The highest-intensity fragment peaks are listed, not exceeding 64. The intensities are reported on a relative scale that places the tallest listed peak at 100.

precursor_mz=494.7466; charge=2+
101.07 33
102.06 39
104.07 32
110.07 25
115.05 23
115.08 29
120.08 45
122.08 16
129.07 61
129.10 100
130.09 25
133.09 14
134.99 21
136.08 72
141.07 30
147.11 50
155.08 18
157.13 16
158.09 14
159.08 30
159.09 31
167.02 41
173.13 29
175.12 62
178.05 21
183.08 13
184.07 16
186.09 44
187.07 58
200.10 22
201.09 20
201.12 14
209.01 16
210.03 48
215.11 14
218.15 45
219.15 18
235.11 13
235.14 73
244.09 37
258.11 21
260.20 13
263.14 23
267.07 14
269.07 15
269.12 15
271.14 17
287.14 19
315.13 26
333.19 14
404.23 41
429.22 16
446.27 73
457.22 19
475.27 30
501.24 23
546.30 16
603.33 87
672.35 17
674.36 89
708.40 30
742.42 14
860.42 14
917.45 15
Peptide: AGGEAGAAWAK - 99%
Modified residues: none | Elemental formula: C43H65N13O14 | Theoretical neutral mass: 987.4774 Da | Mass error: +1.3 ppm | Explained intensity: 45% | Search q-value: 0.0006 | Order not shown by the fragments: none
Peaks accounted for: {"101.07": "a2", "102.06": "Imm-E", "129.07": "b2", "129.10": "y1-H2O", "130.09": "y1-NH3", "147.11": "y1", "158.09": "a3", "159.09": "Imm-W", "186.09": "b3", "200.10": "internal AGA", "201.12": "y2-NH3", "218.15": "y2", "244.09": "internal GGE", "258.11": "internal GEA", "271.14": "internal AGAA", "287.14": "a4", "315.13": "b4", "404.23": "y3", "475.27": "y4", "546.30": "y5", "603.33": "y6", "674.36": "y7", "860.42": "y9", "917.45": "y10"}

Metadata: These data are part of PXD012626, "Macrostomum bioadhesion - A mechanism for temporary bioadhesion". The specimen is from Macrostomum lignano. The digest was prepared with trypsin. Note that the data were acquired on Q Exactive with HCD fragmentation.